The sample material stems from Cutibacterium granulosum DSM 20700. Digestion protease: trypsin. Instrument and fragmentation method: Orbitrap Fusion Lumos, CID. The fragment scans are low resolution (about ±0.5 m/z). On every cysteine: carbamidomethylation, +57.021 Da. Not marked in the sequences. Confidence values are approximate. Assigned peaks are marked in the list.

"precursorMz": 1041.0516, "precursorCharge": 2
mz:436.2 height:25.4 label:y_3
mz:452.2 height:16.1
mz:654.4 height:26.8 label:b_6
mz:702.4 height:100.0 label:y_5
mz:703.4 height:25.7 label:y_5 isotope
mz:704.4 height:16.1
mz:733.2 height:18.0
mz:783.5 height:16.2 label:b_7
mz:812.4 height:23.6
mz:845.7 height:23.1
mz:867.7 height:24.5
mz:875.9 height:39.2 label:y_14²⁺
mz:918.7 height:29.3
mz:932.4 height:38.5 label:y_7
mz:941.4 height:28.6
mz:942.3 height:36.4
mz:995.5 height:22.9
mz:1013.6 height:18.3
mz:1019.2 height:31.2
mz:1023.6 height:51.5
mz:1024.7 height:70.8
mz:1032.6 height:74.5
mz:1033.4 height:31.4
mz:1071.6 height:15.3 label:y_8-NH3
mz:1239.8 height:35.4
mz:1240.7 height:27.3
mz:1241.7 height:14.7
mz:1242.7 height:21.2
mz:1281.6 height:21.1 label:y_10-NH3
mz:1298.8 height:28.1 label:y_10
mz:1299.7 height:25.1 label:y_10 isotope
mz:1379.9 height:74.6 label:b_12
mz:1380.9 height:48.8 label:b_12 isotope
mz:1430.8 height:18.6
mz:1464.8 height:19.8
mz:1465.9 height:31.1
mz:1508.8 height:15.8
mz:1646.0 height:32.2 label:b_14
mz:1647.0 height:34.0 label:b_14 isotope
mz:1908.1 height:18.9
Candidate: FAIPKPEPLRTEHENFR (probable)
Modified residues: none; Cleavages seen: 6 of 16; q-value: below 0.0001; Precursor neutral mass: 2080.089 Da